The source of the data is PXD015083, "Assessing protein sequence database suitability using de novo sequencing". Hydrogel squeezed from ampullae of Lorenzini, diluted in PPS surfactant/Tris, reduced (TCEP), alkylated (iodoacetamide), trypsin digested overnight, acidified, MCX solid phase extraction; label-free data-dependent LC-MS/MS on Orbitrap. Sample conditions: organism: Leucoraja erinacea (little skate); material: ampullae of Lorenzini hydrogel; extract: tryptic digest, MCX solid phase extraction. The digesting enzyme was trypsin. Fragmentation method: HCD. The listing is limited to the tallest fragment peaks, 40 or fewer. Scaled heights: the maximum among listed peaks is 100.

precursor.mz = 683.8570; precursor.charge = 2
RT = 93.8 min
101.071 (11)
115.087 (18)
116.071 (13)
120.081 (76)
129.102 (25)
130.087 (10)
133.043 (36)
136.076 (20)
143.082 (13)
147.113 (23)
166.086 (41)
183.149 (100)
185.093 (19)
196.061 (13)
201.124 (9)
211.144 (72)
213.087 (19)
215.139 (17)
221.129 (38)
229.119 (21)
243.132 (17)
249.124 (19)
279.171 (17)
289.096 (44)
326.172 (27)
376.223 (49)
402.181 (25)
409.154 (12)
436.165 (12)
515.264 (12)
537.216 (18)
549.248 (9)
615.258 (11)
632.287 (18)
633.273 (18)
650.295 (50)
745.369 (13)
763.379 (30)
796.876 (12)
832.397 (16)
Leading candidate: TFC(+57.02)QLILDPIF
Confidence: very strong, 99%
Calculated monoisotopic mass: 1365.7003 Da
Precursor error: -0.6 ppm
Intensity explained: 52%
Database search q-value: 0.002
Peptide ends: one end was not made by the enzyme
Order taken from the database: T1-F2, L7-D8
Peak assignments: 166.086 is y1; 279.171 is y2; 376.223 is y3; 249.124 is b2; 409.154 is b3; 537.216 is b4; 650.295 is b5; 763.379 is b6; 632.287 is b5-H2O; 633.273 is b5-NH3; 745.369 is b6-H2O; 221.129 is a2; 326.172 is int. LDP; 402.181 is int. C(+57.02)QL; 436.165 is int. FC(+57.02)Q; 515.264 is int. C(+57.02)QLI; 549.248 is int. FC(+57.02)QL; 101.071 is immonium Q; 120.081 is immonium F; 133.043 is immonium C(cam)